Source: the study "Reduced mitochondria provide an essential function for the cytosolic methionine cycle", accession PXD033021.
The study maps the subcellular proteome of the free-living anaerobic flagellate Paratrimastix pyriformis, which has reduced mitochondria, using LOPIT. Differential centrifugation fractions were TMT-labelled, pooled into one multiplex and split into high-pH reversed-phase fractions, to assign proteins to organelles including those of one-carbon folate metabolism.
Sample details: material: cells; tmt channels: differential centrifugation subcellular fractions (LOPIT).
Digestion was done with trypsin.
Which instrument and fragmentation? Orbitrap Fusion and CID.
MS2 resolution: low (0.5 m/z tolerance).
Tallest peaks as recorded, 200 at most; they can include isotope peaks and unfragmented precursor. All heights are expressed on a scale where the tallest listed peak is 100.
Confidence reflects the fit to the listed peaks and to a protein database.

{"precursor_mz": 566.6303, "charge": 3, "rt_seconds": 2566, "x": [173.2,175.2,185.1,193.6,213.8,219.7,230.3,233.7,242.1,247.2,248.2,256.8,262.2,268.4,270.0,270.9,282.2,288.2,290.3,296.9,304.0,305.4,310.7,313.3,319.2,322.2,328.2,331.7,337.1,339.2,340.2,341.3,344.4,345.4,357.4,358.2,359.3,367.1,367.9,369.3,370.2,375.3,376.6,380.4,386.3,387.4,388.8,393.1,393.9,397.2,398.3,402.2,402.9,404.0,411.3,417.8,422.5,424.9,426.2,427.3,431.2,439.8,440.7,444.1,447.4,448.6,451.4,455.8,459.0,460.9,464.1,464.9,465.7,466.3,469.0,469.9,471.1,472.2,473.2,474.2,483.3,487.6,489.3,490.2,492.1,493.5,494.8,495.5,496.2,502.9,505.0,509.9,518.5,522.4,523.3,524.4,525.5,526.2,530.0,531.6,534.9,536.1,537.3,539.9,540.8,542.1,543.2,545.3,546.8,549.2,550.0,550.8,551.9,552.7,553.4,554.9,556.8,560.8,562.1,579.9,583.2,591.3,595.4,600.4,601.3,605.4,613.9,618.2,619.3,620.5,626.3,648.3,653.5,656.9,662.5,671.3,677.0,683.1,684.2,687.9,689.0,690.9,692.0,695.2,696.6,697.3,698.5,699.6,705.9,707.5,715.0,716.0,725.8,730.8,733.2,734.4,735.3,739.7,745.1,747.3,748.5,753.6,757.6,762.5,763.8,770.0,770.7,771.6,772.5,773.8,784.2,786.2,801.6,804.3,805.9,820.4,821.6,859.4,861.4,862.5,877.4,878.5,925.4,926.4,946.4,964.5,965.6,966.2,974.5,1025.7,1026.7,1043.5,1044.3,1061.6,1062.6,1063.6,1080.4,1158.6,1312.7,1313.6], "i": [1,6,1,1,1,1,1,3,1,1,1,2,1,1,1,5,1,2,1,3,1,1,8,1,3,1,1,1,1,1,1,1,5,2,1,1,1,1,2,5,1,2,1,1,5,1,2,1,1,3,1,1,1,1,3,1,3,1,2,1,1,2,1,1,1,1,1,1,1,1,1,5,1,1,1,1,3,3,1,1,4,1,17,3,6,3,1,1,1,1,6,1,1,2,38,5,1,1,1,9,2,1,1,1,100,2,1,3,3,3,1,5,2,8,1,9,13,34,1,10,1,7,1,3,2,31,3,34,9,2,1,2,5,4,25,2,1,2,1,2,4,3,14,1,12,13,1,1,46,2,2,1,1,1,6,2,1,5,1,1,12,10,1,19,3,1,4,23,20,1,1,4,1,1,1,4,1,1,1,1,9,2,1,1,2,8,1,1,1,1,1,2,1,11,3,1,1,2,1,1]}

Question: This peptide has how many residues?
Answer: Its length is 14 residues.

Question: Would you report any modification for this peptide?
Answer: Yes, the peptide has a TMT 6/10/11-plex tag on the N-terminus.

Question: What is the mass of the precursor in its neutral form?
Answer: 1696.869 Da [(m/z − 1.00728) × 3].

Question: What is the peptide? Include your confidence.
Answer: [+229.1629]-RPGPPSGSDENSLR
Estimated probability: 0.99

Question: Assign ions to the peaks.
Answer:
y1	175.2
y2	288.2
b1	386.3
b1 isotope	387.4
y4	489.3
y4 isotope	490.2
b3-NH3	523.3
b3-NH3 isotope	524.4
y10²⁺ or b9-H2O²⁺	531.6
b9²⁺	540.8
prec-H2O³⁺	560.8
y11²⁺	579.9
y5-H2O	600.4
b10²⁺	605.4
y5	618.2
y5 isotope	619.3
y13²⁺	656.9
b11²⁺	662.5
b12-NH3²⁺ or b12-H2O²⁺	697.3
b12²⁺	705.9
y6	733.2
y6 isotope	734.4
b13-H2O²⁺	753.6
b13²⁺	762.5
y7	820.4
y7 isotope	821.6
y8	877.4
y9	964.5
y10	1061.6

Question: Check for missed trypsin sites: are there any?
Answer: Missed cleavages: none.

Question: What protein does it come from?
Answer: Eukaryotic translation initiation factor (PAPYR_2185, A0ABQ8UW51), residues 222 to 235.

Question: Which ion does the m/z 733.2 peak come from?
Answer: Identity of m/z 733.2: y6 - the last 6 residues (DENSLR), charge 1+.

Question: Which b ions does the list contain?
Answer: b1, b9, b10, b11, b12 and b13.